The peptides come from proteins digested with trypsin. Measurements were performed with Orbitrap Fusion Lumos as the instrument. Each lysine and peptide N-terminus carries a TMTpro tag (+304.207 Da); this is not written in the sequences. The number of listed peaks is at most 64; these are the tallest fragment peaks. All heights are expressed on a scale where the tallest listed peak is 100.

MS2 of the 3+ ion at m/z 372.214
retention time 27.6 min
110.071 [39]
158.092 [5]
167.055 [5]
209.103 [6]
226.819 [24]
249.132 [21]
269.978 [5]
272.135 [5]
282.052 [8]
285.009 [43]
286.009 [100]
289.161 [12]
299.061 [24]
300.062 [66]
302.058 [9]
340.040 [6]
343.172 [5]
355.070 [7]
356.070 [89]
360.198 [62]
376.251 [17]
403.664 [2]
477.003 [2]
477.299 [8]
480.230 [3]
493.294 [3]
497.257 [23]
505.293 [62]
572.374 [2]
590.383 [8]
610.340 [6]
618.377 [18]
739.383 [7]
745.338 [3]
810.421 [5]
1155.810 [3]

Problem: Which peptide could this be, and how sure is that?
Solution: AQ[Deamidated]IHAGGR (99%)

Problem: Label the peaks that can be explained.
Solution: imm H (110.071), y1-NH3 (158.092), int. HA (209.103), y5++ (249.132), y3-NH3 (272.135), y3 (289.161), y4-NH3 (343.172), y4 (360.198), b1 (376.251), a2 (477.299), y5-NH3 (480.230), y5 (497.257), b2 (505.293), a3 (590.383), y6 (610.340), b3 (618.377), y7 (739.383)